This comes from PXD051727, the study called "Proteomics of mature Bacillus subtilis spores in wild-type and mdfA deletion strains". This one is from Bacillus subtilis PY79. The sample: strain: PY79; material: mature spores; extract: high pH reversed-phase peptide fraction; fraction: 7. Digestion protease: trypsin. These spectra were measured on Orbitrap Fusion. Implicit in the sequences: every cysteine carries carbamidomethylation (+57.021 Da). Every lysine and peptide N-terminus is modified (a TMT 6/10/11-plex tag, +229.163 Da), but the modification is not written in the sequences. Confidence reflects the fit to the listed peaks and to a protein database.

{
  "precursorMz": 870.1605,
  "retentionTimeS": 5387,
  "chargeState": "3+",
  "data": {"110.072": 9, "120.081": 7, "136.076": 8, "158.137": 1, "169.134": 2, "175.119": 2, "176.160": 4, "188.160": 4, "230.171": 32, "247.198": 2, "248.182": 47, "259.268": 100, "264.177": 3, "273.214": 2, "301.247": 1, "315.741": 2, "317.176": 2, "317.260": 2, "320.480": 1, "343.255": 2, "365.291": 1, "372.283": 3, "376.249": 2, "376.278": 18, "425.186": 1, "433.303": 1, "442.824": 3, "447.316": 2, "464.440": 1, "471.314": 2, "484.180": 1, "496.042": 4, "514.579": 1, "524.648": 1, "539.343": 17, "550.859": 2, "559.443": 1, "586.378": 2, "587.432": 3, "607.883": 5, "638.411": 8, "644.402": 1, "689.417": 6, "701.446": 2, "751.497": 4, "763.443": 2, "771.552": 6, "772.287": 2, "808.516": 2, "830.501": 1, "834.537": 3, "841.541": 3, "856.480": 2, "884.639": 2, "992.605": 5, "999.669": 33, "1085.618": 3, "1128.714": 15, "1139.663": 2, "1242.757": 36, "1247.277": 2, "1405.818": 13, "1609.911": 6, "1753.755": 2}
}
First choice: KALLDENYFGTM[+15.9949]LVYK
Certainty: almost certain, 99%
PTMs: oxidation on M12
Formula: C113[13C]12H197N22[15N]3O32S
Precursor mass error: +0.2 ppm
Share of listed intensity explained: 48%
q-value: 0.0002
Protein match: Phosphate acetyltransferase (pta, P39646)
Protein's organism: Bacillus subtilis
Peak assignments: b7 1242.757 | b5 999.669 | tag ion 230.171 | y1 376.278 | y2 539.343 | b6 1128.714 | b8 1405.818 | Imm-Y 136.076 | y3 638.411 | Imm-F 120.081 | b10 1609.911 | b3 771.552 | y7-CH4SO 992.605 | y4 751.497 | b1 587.432 | b4 2+ 442.824 | y5-CH4SO 834.537 | y4 2+ 376.249 | b4 884.639 | a1 559.443 | int. NYF 425.186